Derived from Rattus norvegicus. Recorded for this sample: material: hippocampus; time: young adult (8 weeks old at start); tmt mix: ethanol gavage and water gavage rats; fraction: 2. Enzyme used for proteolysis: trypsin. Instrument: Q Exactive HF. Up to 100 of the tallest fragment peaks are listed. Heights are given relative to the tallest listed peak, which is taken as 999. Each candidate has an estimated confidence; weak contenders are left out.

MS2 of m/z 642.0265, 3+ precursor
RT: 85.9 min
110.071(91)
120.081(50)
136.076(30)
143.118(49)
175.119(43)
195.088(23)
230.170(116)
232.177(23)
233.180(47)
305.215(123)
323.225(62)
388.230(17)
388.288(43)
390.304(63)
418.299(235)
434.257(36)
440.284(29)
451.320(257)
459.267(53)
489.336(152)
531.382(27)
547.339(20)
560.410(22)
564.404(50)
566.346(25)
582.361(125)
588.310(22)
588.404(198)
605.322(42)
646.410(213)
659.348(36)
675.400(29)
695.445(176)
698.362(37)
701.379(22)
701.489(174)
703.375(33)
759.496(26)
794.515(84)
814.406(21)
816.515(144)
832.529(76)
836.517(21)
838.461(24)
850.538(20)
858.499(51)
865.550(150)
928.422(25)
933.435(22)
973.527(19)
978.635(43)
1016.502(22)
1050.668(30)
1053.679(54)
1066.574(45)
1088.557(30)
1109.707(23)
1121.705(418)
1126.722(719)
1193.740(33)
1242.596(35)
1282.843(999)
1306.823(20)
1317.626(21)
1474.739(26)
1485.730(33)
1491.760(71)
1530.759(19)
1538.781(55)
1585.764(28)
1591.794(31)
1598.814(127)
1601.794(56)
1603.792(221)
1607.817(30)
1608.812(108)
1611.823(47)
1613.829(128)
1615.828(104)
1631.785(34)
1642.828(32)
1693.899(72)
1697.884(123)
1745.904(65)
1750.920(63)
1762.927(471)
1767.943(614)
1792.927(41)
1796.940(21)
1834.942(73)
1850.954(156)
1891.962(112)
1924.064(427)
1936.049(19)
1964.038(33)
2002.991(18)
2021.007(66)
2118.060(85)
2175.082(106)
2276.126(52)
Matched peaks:
y1+ 451.320
y5+ 836.517
y6+ 973.527
b1+ 434.257
b2+ 547.339
b3+ 675.400
b4+ 838.461
b6+ 1088.557
prec+ 1924.064
immonium Y 136.076
intact tag 305.215
Proposed peptide: (+304.21)-ELQYIDAISNK(+304.21), carrying a sodium ion in place of a proton (+21.982 Da) at an undetermined site
Probability correct: 0.40
Alternative assignments: none